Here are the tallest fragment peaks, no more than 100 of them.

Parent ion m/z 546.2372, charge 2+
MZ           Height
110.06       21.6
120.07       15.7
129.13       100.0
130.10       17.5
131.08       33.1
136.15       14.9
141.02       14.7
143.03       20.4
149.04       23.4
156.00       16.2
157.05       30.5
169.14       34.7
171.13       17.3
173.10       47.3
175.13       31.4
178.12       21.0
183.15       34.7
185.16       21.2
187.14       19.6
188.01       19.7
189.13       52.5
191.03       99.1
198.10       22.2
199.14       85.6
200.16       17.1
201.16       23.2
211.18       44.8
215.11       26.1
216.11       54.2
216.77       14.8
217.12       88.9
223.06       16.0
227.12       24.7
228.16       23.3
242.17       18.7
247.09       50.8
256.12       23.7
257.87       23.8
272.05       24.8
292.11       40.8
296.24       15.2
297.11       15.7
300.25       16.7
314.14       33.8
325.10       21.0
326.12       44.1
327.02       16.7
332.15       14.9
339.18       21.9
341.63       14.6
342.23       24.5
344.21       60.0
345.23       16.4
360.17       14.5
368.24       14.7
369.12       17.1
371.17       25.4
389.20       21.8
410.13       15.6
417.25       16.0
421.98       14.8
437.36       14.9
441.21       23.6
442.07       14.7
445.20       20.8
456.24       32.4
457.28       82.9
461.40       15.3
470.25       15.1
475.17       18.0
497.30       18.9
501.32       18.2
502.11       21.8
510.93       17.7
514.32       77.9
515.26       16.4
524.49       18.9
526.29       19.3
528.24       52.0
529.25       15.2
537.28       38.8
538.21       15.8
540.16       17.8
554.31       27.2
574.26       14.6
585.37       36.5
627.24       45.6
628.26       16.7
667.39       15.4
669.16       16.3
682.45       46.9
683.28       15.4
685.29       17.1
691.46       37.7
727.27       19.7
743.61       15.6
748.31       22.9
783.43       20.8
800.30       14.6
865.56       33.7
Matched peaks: 191.03 y2, 199.14 b2-NH3, 344.21 b3, 216.11 b2, 326.12 b3-H2O, 292.11 y3, 537.28 precursor-H2O(2+), 554.31 b5, 441.21 b4, 748.31 y7, 198.10 b2-H2O, 188.01 a2, 685.29 b6, 667.39 b6-H2O, 800.30 b7
First choice: NTQPIMDTDG, 0.99
Mods: none
Calculated monoisotopic mass: 1090.4601 Da
Precursor mass error: -0.2 ppm
Explained intensity: 21%
Backbone bonds with an ion: 7 of 9
Specificity: one end was not made by the enzyme
Order not fixed by the main ion series: N1-T2, D9-G10

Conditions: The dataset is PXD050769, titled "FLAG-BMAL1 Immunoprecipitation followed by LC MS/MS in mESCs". The sample is from Mus musculus. Conditions of this sample: strain: embryonic stem cells; material: nuclear extract; genotype: FLAG-BMAL1 expressing; treatment: anti-FLAG immunoprecipitation; extract: anti-FLAG pull-down, on-bead tryptic digest. The protease here was trypsin. Tandem mass spectra were obtained on LTQ Orbitrap by means of HCD fragmentation. Fragment masses are of low resolution, good to about 0.5 m/z.